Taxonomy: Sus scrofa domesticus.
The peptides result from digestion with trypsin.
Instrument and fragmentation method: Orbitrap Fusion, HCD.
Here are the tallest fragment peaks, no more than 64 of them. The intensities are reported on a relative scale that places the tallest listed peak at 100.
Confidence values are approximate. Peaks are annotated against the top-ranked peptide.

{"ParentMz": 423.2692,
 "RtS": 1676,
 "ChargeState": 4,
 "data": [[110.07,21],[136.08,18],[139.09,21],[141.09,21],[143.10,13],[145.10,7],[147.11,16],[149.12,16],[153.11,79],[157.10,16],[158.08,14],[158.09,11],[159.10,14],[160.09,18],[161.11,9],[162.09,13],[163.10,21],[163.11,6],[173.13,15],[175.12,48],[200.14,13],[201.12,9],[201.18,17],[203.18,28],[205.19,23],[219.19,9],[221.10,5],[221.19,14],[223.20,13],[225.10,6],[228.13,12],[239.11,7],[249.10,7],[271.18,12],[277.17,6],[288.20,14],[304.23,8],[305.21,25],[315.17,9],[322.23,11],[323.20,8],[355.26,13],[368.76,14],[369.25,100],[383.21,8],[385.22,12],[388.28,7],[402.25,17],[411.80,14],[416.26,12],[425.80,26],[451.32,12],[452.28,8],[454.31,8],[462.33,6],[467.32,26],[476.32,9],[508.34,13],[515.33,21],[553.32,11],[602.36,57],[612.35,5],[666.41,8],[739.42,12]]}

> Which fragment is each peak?
110.07 imm H | 158.09 y1-NH3 | 175.12 y1 | 271.18 y2-NH3 | 288.20 y2 | 315.17 internal SLN | 369.25 b1 2+ | 385.22 y3-NH3 | 402.25 y3 | 425.80 b2 2+ | 467.32 b3-H2O 2+ | 476.32 b3 2+ | 515.33 y4 | 602.36 y5 | 739.42 y6

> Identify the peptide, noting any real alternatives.
[iTRAQ8plex]-K[iTRAQ8plex]LTHSLNIR [0.99]